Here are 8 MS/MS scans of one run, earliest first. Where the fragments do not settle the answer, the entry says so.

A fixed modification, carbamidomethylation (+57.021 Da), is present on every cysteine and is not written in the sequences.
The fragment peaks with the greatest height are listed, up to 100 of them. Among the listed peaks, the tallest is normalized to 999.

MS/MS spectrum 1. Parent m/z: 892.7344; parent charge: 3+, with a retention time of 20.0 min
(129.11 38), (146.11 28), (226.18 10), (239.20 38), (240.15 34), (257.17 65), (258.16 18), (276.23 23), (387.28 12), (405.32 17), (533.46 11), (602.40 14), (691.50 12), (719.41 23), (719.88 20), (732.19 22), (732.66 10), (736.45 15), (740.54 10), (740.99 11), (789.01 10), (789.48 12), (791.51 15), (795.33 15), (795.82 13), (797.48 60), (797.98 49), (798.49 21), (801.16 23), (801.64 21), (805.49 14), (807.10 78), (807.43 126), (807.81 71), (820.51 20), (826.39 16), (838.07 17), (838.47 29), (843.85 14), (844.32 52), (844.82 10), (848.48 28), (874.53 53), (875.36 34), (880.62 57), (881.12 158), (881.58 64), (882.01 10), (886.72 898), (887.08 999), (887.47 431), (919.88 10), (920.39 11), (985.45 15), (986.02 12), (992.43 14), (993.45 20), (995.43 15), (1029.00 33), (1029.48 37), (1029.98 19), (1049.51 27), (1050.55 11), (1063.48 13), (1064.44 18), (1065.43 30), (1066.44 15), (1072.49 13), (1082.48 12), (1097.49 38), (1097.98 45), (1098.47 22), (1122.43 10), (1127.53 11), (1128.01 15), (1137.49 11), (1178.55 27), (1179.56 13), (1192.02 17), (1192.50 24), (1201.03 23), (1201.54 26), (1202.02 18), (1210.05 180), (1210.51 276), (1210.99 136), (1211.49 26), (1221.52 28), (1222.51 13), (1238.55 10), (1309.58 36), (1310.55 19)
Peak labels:
precursor-H2O 3+	886.72
y22 2+	1210.51
y22 3+	807.43
b2	257.17
y14 2+	797.48
b2-H2O	239.20
y20 2+	1097.49
y11	1309.58
y19 2+	1029.00
b10-NH3	1065.43
b12-NH3	1221.52
y10	1178.55
y9	1049.51
y12 2+	719.41
y2	276.23
y20 3+	732.19
y7	820.51
y11 13C	1310.55
b10-NH3 13C	1066.44
b12-NH3 13C	1222.51
y10 13C	1179.56
y9 13C	1050.55
Proposed sequence: QQPQHSSSSN[Deamidated]GVKMENDESAKEEK isolated at M+1
Assignment confidence: 90%
Organism: Homo sapiens
Order taken from the database: P3-Q4, S6-N10, G11-V12, N16-D17, E18-E22, E23-K24

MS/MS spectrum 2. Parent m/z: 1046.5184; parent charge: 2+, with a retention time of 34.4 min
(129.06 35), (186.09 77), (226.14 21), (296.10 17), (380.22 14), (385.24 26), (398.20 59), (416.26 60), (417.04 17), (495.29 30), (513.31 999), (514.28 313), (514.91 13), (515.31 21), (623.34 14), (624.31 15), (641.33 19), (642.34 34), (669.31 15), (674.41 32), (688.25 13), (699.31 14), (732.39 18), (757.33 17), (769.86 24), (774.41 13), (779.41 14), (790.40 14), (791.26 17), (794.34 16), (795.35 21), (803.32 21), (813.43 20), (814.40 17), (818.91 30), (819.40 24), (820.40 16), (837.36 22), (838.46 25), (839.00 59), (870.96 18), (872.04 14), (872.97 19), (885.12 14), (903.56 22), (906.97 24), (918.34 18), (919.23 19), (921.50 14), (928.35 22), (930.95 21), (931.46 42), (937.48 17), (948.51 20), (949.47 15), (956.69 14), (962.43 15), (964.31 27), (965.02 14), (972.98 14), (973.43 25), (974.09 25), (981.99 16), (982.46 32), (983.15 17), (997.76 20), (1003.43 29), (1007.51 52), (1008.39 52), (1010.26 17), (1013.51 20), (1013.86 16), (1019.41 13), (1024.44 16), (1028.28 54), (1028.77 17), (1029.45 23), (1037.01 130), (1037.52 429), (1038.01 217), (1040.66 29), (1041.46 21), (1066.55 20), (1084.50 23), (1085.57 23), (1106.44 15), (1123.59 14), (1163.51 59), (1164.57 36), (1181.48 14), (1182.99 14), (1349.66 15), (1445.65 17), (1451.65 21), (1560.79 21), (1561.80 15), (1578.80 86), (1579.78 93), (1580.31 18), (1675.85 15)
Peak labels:
y5 or b5	513.31
precursor-H2O 2+	1037.01
y15 or b15	1578.80
y9	1007.51
y1-H2O	129.06
b11	1084.50
y8-NH3	903.56
b8-H2O	795.35
y18 2+	930.95
Proposed sequence: ETGKPKGDATVSYEDPPTAK isolated at M+1
Assignment confidence: 99%
Organism: Homo sapiens
Order taken from the database: E1-T2, G3-V11, S12-K20

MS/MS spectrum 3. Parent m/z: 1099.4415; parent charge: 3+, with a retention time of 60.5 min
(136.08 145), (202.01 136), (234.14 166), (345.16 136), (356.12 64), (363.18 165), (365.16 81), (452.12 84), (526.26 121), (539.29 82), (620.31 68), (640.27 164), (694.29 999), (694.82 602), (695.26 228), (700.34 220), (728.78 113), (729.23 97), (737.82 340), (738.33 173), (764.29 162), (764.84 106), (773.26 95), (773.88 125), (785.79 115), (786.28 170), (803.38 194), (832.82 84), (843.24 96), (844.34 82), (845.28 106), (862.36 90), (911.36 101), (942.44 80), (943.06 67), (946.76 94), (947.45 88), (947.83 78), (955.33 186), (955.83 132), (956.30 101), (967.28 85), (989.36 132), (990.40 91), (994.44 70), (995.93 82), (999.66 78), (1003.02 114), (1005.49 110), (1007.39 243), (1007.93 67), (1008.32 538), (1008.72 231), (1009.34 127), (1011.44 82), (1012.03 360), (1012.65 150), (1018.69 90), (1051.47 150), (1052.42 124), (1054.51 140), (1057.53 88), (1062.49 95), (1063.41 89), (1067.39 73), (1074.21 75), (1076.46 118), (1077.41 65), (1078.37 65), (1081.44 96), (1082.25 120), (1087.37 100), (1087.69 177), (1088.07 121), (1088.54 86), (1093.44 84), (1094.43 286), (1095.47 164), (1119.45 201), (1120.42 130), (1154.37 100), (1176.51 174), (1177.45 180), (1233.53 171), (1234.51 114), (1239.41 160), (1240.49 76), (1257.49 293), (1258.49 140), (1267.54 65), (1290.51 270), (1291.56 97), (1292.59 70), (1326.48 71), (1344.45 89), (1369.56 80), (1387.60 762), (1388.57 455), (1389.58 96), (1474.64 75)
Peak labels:
y14 2+	694.29
y14	1387.60
y14 13C	1388.57
y29 3+	1012.03
y15 2+	737.82
b11	1257.49
b10	1094.43
y13	1290.51
b9	1007.39
b6	700.34
y10	1119.45
y6	803.38
b17 2+	955.33
y11	1176.51
y12	1233.53
y2	234.14
y3	363.18
b10 13C	1095.47
y5	640.27
immonium Y	136.08
b11 13C	1258.49
y3-H2O	345.16
b9-H2O	989.36
y10 13C	1120.42
y4	526.26
b10-H2O	1076.46
y12 13C	1234.51
y8	1005.49
y13 13C	1291.56
b14 2+	773.26
y9	1062.49
b12	1344.45
y14-H2O	1369.56
y15	1474.64
b12-H2O	1326.48
Proposed sequence: [Carbamyl]-GYNHGQGSYSYSNSYNSPGGGGGSDYNYESK
Assignment confidence: 40%

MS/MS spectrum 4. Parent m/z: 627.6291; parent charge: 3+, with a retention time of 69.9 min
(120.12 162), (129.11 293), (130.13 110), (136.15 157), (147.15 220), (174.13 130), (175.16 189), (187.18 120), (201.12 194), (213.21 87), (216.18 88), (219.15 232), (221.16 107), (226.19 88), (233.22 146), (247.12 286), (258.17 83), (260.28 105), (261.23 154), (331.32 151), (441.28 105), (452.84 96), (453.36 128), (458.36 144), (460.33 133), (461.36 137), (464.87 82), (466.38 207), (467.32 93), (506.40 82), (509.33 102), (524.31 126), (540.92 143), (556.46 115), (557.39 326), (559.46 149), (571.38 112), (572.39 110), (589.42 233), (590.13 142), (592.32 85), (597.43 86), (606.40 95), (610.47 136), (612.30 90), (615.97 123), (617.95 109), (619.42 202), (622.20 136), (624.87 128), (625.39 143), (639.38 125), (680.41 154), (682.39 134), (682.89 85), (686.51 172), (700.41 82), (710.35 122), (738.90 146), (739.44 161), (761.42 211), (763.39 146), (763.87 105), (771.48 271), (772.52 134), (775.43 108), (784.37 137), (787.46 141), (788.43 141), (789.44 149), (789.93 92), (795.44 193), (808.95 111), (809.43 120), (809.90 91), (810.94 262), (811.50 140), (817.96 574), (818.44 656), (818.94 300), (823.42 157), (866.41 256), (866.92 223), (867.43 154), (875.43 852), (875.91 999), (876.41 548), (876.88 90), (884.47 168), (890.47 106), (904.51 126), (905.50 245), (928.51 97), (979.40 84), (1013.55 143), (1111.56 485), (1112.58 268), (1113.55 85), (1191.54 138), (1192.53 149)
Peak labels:
y16 2+	875.91
y15 2+	817.96
y10	1111.56
y1-H2O	129.11
b2	247.12
y7	771.48
y10 13C	1112.58
a2	219.15
y1	147.15
y3	331.32
y5	559.46
y14 2+	789.44
y13 2+	738.90
b15 2+	811.50
y12 2+	682.39
y7 13C	772.52
y11 2+	624.87
y10 2+	556.46
y2	260.28
Proposed sequence: MN[Deamidated]GTLDHPDQPDLDAIK
Assignment confidence: 99%
Organism: Homo sapiens
Order taken from the database: P8-Q10, P11-D12, L13-D14

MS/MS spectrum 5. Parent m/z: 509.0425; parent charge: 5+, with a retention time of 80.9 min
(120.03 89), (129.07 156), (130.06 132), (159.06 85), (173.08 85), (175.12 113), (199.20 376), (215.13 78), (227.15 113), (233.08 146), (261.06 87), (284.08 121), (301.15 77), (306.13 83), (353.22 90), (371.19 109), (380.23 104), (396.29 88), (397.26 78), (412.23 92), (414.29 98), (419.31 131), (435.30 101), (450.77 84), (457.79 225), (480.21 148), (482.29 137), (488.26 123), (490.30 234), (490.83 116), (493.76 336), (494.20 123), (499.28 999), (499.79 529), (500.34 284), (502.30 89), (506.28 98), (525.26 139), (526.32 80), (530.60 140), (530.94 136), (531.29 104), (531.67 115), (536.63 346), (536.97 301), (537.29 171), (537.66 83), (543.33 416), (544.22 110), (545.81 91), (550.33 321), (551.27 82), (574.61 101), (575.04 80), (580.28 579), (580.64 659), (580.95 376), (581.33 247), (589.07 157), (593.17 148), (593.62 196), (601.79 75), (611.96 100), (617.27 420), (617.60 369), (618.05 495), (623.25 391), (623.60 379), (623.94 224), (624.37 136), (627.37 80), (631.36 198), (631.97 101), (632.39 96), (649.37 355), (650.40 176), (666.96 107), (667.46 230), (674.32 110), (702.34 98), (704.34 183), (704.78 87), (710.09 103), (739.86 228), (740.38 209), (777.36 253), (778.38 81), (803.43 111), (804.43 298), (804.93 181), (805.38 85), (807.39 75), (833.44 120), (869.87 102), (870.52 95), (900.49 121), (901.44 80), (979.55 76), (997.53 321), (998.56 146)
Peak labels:
y14 3+	580.64
b4	543.33
y15 3+	623.60
y5	649.37
y13 3+	536.63
y12 3+	493.76
y4	550.33
y13 2+	804.43
y6	777.36
y12 2+	739.86
y5 13C	650.40
b4-H2O	525.26
y3	419.31
y1	175.12
b6	803.43
b5	674.32
b4 13C	544.22
y14 2+	869.87
b3	414.29
b3-H2O	396.29
b1	173.08
y2	306.13
y4 13C	551.27
y6 13C	778.38
b2	301.15
Proposed sequence: [Carbamyl]-EKLEMEMEAARHEHQVMLMR
Assignment confidence: 90%
Organism: Homo sapiens
Order taken from the database: A9-H14

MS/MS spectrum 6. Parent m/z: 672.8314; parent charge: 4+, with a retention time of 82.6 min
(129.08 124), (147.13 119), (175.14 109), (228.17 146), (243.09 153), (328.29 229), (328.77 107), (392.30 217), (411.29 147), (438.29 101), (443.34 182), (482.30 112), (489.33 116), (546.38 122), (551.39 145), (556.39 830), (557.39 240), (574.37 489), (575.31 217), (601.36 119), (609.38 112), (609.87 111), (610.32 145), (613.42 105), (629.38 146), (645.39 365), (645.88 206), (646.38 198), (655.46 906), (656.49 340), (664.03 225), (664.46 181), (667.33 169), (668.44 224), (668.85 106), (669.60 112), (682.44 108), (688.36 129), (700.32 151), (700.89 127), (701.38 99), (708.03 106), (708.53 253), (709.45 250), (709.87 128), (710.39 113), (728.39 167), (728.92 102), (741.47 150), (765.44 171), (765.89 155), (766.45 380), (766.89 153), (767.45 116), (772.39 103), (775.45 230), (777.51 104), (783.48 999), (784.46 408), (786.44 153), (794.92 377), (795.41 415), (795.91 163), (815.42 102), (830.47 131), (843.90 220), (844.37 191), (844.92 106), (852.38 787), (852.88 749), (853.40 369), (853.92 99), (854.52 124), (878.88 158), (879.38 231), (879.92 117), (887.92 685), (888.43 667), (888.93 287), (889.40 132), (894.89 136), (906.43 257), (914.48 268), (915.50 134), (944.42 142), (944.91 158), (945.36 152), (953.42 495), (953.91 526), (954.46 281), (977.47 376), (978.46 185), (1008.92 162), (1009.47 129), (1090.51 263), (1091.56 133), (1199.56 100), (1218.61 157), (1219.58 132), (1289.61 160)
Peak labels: nothing assigned
Proposed sequence: no confident match

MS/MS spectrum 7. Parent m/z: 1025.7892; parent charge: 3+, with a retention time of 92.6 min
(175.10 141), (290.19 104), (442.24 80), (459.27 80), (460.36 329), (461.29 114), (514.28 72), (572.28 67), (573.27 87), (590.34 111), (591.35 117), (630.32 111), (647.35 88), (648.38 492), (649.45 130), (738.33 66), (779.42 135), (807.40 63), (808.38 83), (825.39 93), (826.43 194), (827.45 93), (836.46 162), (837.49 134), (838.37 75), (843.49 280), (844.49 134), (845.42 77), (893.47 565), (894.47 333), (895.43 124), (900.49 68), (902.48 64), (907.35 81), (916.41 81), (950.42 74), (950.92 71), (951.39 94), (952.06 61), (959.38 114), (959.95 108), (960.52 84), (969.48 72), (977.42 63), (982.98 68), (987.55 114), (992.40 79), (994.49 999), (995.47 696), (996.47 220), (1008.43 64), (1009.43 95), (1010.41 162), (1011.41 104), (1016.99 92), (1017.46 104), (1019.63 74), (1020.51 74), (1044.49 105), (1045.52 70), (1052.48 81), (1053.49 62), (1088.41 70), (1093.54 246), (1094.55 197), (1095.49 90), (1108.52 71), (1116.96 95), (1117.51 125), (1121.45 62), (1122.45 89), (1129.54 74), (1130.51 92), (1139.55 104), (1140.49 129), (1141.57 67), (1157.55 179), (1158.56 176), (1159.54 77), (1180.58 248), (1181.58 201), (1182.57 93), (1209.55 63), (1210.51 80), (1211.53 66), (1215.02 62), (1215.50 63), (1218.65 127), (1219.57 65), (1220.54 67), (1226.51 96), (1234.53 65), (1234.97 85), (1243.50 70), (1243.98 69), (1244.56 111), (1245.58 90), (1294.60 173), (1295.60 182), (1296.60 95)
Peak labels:
y10	994.49
y10 13C	995.47
y9	893.47
y6	648.38
y9 13C	894.47
y4	460.36
b9	843.49
y12	1180.58
y11	1093.54
y12 13C	1181.58
y11 13C	1094.55
b9-NH3	826.43
y13	1294.60
y8	836.46
y1	175.10
y7	779.42
b9 13C	844.49
y6 13C	649.45
y5	591.35
y4 13C	461.29
y20 2+	959.38
b11	987.55
b14	1244.56
b6	590.34
b7-NH3 or y6-H2O	630.32
b12 or y22 2+	1044.49
b26-H2O 2+ or b13-H2O	1139.55
y2	290.19
b9-NH3 13C	827.45
b14 13C	1245.58
b7	647.35
b6-NH3 or y5-H2O	573.27
b19-H2O 2+	808.38
b5	459.27
y20-H2O 2+	950.42
b11-H2O	969.48
b10	900.49
b6-H2O	572.28
y10-NH3	977.42
Proposed sequence: IGSSNMGPVGSGISGGMGSM[Oxidation]NSVTGGMGMGLDR isolated at M+1
Assignment confidence: 50%
Other contenders: IGSSNMGPVGSGISGGM[Oxidation]GSMNSVTGGMGMGLDR isolated at M+1 (confidence 40%); IGSSNMGPVGSGISGGM[Oxidation]GSMN[Deamidated]SVTGGMGMGLDR (confidence 10%)
Organism: Homo sapiens

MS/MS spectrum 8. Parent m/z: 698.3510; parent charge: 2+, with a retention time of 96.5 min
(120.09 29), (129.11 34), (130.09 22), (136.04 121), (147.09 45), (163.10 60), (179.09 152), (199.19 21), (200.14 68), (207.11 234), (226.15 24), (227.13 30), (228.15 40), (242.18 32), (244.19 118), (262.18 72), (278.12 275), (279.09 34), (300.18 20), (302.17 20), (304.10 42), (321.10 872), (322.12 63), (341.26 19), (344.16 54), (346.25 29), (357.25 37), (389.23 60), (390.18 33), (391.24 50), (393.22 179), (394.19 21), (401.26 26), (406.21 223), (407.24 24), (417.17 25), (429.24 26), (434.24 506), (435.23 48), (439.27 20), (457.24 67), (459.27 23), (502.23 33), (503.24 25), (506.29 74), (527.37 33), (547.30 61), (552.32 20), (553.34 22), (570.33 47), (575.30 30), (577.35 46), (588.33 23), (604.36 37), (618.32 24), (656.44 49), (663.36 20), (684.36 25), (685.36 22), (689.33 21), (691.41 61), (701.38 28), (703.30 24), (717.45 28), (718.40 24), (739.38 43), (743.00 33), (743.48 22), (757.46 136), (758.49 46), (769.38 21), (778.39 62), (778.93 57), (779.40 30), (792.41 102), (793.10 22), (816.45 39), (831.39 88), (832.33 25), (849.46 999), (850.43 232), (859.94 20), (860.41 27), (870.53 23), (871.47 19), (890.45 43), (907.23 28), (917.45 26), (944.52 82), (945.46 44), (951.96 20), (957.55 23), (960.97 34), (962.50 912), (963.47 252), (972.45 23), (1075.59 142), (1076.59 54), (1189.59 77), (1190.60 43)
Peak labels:
y8	849.46
y9	962.50
b2	321.10
b3	434.24
y9 13C	963.47
b1	207.11
y8 13C	850.43
a3	406.21
y3	393.22
a1	179.09
y10	1075.59
immonium Y	136.04
y2-H2O	244.19
y7	792.41
y8-H2O	831.39
y9-H2O	944.52
y11	1189.59
y4	506.29
y2	262.18
b4	547.30
y6	691.41
y10 13C	1076.59
b3 13C	435.23
y5	577.35
y1	147.09
b8	890.45
y11 13C	1190.60
b2-NH3	304.10
b5	604.36
y1-H2O	129.11
b3-NH3	417.17
y3 13C	394.19
Proposed sequence: [Carbamyl]-YNILGTNAIMDK
Assignment confidence: 85%
Organism: Homo sapiens
Order taken from the database: none

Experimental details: Taxon: Homo sapiens. Digestion enzyme: trypsin. Tandem mass spectra were obtained on Orbitrap Fusion Lumos by means of HCD fragmentation. Fragment m/z values are accurate only to about 0.5.